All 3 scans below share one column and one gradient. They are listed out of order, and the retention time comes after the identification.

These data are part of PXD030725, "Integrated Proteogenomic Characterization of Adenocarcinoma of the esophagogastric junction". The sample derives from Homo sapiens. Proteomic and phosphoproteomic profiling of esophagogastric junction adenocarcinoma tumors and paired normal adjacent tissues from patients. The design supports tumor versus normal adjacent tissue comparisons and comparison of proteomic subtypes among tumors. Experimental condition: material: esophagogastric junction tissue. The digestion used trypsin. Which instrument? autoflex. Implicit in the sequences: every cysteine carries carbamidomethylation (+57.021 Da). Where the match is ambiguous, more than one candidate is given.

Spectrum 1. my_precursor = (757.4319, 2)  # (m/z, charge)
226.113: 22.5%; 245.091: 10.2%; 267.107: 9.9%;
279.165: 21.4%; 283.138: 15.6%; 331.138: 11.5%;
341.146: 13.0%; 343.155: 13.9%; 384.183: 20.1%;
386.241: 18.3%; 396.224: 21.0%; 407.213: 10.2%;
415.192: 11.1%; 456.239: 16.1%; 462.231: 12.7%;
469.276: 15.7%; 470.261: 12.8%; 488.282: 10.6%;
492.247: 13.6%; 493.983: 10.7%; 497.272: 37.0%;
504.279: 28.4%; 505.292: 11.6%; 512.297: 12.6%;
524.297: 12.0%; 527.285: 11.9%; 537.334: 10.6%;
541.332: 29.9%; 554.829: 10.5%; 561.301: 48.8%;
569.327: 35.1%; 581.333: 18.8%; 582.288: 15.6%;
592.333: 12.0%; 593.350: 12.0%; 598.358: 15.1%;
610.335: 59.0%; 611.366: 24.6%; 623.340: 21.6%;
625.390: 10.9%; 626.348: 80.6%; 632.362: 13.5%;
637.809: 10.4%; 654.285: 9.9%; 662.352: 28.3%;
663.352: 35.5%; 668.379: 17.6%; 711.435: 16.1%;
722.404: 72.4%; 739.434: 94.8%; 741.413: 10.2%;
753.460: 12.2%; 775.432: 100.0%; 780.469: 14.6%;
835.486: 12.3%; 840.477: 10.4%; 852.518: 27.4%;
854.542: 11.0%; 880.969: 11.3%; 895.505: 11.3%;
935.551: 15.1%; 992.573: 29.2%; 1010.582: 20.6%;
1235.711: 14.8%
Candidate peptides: {"IVENLGILTGPQLF": "confident, 99%"}
Marked peaks: 279.17 y2; 283.14 internal-GPQ; 384.18 internal-TGPQ; 396.22 internal-GPQL; 456.24 b4; 504.28 y4; 541.33 a5; 561.30 y5; 569.33 b5; 626.35 b6; 662.35 y6; 711.44 a7; 722.40 b7-NH3; 739.43 b7; 775.43 y7; 835.49 b8-NH3; 852.52 b8; 935.55 b9-H2O; 992.57 b10-H2O; 1010.58 b10
Eluted at 86.4 min

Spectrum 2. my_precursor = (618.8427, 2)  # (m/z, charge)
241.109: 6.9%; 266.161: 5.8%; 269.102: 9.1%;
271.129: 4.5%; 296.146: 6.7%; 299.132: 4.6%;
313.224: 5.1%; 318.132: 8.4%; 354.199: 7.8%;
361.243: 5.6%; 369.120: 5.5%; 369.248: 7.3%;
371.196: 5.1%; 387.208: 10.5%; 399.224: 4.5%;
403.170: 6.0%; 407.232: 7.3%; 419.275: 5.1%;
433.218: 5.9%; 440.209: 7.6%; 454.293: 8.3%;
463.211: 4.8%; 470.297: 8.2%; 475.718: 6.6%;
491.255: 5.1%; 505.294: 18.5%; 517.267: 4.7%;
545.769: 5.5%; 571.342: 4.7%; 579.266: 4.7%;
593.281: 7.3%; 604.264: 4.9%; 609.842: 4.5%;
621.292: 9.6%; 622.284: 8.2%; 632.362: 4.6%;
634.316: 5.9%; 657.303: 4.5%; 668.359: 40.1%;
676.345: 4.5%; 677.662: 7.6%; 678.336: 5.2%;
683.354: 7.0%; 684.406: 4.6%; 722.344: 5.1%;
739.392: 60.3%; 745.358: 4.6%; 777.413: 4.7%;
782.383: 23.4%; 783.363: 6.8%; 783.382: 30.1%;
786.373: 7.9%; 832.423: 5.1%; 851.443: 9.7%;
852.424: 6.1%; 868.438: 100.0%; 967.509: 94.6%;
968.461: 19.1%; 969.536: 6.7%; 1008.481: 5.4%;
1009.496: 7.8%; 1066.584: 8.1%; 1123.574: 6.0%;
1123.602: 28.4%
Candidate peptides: {"LGVVEAYSGLTK": "confident, 99%"}
Marked peaks: 361.24 y3; 369.25 b4; 399.22 internal-VVEA; 505.29 y5; 609.84 p-H2O²⁺; 668.36 y6; 739.39 y7; 868.44 y8; 967.51 y9; 1066.58 y10; 1123.60 y11
Eluted at 45.9 min

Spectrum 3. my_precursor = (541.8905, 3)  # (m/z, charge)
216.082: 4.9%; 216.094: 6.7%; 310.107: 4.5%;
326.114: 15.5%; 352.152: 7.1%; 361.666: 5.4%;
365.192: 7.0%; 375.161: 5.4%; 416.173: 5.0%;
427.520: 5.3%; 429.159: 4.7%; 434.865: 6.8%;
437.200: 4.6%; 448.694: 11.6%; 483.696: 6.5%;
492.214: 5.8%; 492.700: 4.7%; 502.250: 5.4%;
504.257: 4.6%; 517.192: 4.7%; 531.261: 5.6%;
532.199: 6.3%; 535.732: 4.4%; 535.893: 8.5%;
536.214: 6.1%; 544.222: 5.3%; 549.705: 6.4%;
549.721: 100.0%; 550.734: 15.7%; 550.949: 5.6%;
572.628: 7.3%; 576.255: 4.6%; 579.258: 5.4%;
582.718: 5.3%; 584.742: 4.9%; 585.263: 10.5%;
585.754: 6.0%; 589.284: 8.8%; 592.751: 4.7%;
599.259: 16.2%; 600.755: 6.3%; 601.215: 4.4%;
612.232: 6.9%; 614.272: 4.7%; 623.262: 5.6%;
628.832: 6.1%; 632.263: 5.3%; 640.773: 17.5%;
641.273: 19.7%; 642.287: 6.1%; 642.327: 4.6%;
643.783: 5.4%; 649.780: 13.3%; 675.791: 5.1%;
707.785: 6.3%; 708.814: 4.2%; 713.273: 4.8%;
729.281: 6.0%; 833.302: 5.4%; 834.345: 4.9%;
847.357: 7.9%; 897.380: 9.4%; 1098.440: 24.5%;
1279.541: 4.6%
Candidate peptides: {"NHIHSCFSDVTCF": "confident, 99%"}
Marked peaks: 326.11 y2; 365.19 b3; 375.16 b6²⁺; 448.69 b7²⁺; 483.70 b8-NH3²⁺; 492.21 b8²⁺; 502.25 b4; 532.20 internal-HSCF; 535.89 p-H2O³⁺; 536.21 p-NH3³⁺; 549.72 b9²⁺; 589.28 b5; 599.26 b10²⁺; 640.77 b11-H2O²⁺; 641.27 b11-H2O²⁺ M+1; 649.78 b11²⁺; 1098.44 b9
Eluted at 39.7 min